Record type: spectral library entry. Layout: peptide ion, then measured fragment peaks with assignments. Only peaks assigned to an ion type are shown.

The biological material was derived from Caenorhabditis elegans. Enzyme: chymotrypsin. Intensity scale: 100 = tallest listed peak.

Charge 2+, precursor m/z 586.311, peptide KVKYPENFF
[120.081, 100] immonium F
[136.076, 18] immonium Y
[166.086, 28] y1
[313.154, 15] y2
[341.146, 24] internal PEN
[421.724, 7] b7-17(2+)
[488.215, 11] internal PENF
[501.319, 13] b4-18
[519.331, 8] b4
[653.295, 12] y5
[745.423, 11] b6
[842.445, 8] b7-17
[859.466, 13] b7
[944.451, 9] y7
Estimated probability: 0.99